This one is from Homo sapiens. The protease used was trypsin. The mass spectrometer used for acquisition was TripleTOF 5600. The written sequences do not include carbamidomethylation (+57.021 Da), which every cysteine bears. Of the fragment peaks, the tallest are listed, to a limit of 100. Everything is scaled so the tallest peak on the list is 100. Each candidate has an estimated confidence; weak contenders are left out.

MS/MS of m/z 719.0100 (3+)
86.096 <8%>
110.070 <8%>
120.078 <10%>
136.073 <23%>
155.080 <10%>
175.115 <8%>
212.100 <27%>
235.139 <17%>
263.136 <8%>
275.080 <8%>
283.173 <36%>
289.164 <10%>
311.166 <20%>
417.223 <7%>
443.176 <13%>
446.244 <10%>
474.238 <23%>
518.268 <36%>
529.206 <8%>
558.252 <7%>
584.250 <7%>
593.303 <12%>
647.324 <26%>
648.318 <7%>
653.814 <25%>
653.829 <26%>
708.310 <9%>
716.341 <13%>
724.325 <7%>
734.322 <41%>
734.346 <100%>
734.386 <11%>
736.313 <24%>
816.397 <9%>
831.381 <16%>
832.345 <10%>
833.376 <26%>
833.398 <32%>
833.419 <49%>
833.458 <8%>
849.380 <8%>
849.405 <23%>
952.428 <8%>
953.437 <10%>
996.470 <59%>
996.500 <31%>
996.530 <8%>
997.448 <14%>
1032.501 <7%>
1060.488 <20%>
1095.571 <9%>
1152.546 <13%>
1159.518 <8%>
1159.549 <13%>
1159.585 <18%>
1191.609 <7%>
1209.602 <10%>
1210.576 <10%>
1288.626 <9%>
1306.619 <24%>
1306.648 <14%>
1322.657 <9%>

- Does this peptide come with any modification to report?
  Modifications to report: none.

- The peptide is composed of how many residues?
  19 residues in total.

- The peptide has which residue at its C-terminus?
  Arginine, written R.

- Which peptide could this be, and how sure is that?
  * FQNCSVLPGGVYVSETQNR (firm, 99%)

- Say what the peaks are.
  imm. L/I = 86.096 | imm. F = 120.078 | imm. Y = 136.073 | int NC = 275.080 | y2+ = 289.164 | y3+ = 417.223 | int PGGVY = 474.238 | y4+ = 518.268 | y5+ = 647.324 | y12++ = 653.829 | y6-H2O+ = 716.341 | y6+ = 734.346 | b6+ = 736.313 | y7-NH3+ = 816.397 | b7-H2O+ = 831.381 | y7+ = 833.419 | b7+ = 849.405 | y8+ = 996.470 | a10+ = 1032.501 | b10+ = 1060.488 | y9+ = 1095.571 | y10+ = 1152.546 | b11+ = 1159.549 | y11+ = 1209.602 | y12-H2O+ = 1288.626 | y12+ = 1306.648

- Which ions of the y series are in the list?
  y2, y3, y4, y5, y6, y7, y8, y9, y10, y11 and y12.

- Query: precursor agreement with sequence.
  The expected m/z is 719.0127, making the error -3.8 ppm.

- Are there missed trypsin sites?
  Missed sites: 0.

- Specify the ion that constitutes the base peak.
  Peak m/z 734.346 -> y6+: the last 6 residues (SETQNR), charge 1+.